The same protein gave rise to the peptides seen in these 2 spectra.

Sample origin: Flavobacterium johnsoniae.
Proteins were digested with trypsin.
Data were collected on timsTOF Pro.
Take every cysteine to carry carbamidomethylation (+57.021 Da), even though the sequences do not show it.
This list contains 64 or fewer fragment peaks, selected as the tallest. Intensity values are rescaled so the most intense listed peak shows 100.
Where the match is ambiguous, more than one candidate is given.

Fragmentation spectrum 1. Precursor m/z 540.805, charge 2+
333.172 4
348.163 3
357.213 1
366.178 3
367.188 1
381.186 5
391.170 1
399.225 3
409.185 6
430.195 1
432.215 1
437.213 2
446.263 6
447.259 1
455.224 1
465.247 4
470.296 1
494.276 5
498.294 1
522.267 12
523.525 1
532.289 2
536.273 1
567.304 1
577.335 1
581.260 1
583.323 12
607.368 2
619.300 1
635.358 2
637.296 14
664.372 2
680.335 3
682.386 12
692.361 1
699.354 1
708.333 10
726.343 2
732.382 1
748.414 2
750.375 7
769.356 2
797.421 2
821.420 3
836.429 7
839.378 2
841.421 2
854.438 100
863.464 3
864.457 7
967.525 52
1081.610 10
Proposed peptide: IIGDVHLDAK
Estimated probability: 99%
Annotation: 446.263 y4, 583.323 y5, 682.386 y6, 797.421 y7, 854.438 y8, 967.525 y9, 399.225 b4, 498.294 b5, 635.358 b6, 863.464 b8, 664.372 y6-H2O, 836.429 y8-H2O, 470.296 a5, 532.289 p-NH3++, 366.178 int. HLD, 409.185 int. GDVH, 437.213 int. HLDA, 465.247 int. DVHL

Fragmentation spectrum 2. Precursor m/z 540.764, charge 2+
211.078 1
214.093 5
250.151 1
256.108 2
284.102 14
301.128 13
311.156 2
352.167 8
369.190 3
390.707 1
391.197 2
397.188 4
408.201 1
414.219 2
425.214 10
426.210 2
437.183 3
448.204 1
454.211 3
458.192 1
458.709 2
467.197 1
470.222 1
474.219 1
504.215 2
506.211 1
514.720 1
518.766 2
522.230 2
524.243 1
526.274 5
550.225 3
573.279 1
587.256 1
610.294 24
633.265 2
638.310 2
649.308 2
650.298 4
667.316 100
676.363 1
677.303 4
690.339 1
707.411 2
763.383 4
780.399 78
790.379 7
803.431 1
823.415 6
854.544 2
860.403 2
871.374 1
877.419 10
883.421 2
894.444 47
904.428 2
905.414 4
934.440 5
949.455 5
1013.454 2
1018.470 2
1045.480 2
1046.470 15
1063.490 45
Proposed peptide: WNIGANYSR
Estimated probability: 99%
Annotation: 425.214 y3, 610.294 y5, 667.316 y6, 780.399 y7, 390.707 y7++, 894.444 y8, 301.128 b2, 522.230 y4-NH3, 649.308 y6-H2O, 877.419 y8-NH3, 284.102 b2-NH3, 397.188 b3-NH3, 454.211 b4-NH3, 638.310 b6-H2O

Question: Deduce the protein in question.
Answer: TonB-linked outer membrane protein, SusC/RagA family (SAMN05444388_11434, A0A1M5UKU0).

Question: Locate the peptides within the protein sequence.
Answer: IIGDVHLDAK (472-481), WNIGANYSR (778-786).

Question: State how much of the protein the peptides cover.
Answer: 2% of the sequence (19 out of 1058 residues).